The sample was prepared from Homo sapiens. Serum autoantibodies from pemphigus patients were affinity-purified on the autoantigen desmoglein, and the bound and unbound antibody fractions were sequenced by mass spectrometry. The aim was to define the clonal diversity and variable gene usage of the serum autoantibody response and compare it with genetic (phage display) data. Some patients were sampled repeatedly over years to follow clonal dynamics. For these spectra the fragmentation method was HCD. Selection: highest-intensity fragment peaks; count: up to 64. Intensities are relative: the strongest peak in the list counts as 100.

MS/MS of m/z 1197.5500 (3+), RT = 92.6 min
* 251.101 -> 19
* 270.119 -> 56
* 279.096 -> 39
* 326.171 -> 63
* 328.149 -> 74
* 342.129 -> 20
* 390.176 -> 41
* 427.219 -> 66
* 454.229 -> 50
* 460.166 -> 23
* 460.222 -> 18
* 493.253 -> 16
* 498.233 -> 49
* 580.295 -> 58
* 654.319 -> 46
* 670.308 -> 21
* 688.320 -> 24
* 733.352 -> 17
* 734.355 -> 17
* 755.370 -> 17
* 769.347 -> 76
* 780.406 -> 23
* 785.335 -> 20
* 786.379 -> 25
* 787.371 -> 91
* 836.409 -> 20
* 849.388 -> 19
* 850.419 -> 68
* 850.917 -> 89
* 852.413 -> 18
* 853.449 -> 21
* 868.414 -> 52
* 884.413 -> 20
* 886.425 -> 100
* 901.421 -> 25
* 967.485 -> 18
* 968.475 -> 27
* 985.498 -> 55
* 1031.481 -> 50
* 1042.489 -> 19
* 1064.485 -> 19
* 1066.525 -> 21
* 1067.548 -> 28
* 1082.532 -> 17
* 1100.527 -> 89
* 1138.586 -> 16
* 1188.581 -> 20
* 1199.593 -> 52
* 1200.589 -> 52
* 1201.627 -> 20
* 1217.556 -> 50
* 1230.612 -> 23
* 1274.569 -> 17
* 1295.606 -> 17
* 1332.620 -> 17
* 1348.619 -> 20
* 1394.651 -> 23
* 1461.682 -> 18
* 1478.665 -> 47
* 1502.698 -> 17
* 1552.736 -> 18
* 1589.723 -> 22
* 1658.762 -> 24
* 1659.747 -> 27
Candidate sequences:
- TPEVTC(+57.02)VVVDVSQEDPEVQFNWYVDGVEVHN with an M+1 precursor, toss-up
- TPEVTC(+57.02)VVVDVSQ(+0.98)EDPEVQFNWYVDGVEVHN, long shot
- TPEVTC(+57.02)VVVDVSQEDPEVQ(+0.98)FNWYVDGVEVHN, long shot
Source protein: Immunoglobulin heavy constant gamma 4 (IGHG4, P01861)
Protein positions: 136-166
Taxon: Homo sapiens
Observed mass: 3589.628 Da (M+1 peak)
Explained peaks for the first candidate:
270.12 y2
498.23 y4
654.32 y6
769.35 y7
868.41 y8
1031.48 y9
1217.56 y10
1478.67 y12
328.15 b3
427.22 b4
787.37 b7
886.43 b8
985.50 b9
1100.53 b10
1199.59 b11
1658.76 b15
967.49 b9-H2O
326.17 internal PEV
342.13 internal EDP
390.18 internal QFN
454.23 internal PEVQ
460.17 internal SQED
460.22 internal VTC(+57.02)V
1200.59 b11 isotope